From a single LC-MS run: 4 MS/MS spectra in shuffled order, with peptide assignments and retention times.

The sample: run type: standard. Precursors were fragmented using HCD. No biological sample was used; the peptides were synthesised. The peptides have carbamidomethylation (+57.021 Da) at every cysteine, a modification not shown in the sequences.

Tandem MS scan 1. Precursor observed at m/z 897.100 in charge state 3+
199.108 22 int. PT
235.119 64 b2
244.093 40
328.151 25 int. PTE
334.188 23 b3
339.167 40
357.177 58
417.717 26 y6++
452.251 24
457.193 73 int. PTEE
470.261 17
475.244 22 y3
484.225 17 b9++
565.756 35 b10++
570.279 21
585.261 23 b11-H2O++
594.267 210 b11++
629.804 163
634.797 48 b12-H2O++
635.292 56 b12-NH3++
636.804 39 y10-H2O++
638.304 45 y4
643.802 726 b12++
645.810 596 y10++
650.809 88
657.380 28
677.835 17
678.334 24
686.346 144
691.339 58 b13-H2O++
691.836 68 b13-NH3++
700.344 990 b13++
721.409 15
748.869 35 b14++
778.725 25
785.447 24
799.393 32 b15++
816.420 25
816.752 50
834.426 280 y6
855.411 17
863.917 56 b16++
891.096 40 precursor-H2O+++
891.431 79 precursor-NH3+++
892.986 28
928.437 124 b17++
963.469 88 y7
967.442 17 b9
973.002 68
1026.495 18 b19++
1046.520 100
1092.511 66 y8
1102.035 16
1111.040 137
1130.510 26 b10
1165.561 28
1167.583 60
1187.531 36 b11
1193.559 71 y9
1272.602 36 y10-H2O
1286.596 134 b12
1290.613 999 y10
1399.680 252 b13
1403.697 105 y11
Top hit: PHVKGNSSCYGVLPTEEPVYNWR
Match confidence: 99%
Retention time: 37.3 min

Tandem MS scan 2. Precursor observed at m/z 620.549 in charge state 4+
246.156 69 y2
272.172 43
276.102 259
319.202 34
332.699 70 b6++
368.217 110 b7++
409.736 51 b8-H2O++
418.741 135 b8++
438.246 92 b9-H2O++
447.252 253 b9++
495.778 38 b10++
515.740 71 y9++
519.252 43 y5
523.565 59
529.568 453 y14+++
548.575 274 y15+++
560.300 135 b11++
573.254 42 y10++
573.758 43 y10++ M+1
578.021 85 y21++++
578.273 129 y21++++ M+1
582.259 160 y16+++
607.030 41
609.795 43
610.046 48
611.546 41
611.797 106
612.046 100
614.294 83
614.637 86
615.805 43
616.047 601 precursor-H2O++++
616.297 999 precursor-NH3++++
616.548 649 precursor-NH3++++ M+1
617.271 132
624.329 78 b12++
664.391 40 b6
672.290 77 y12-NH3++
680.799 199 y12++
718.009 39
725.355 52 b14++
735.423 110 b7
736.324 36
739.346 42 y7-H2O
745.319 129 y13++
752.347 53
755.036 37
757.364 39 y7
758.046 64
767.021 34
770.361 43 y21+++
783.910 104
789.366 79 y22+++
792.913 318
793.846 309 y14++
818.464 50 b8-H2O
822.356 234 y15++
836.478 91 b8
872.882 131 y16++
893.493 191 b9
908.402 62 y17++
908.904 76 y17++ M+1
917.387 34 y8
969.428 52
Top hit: LGHRSLATGPEQSDICHTGSEAR
Match confidence: 99%
Retention time: 20.0 min

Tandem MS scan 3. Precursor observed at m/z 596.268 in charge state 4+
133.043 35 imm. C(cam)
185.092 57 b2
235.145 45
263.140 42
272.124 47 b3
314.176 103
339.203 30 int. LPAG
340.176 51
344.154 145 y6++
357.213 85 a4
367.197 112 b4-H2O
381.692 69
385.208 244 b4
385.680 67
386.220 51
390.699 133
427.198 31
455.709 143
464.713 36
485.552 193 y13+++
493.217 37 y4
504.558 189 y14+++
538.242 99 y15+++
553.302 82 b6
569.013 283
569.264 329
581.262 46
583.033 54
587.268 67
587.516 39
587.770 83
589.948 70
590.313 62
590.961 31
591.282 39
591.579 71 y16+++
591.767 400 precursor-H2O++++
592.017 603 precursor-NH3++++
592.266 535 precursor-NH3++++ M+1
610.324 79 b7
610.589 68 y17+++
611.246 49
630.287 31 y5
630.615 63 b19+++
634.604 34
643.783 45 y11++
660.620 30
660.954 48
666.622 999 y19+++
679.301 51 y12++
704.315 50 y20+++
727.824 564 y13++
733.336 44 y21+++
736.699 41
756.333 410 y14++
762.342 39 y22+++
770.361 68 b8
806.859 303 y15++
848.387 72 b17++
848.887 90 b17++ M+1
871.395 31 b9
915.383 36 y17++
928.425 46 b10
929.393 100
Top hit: PSSLPAGCTGPACARPDGHSACR
Match confidence: 99%
Retention time: 19.9 min

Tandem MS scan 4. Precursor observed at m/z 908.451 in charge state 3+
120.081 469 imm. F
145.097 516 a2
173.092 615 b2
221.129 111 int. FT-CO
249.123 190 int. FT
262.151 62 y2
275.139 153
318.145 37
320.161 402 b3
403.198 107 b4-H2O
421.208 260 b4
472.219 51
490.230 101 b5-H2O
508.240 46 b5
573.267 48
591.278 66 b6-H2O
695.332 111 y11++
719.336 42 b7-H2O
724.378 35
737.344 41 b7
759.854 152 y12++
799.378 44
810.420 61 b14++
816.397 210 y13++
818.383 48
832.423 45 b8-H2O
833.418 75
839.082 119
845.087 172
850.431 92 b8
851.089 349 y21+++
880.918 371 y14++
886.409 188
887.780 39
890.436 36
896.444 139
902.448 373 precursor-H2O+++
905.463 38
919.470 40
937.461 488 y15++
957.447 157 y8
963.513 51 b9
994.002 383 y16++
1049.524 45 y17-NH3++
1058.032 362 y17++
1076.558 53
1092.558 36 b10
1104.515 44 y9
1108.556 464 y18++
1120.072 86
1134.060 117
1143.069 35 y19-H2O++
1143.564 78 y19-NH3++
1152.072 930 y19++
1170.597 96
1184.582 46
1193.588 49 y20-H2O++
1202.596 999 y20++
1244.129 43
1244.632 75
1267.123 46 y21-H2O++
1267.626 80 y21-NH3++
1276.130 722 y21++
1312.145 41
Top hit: TAFTSTQLLELEREFSSNMYLSR
Match confidence: 99%
Retention time: 52.8 min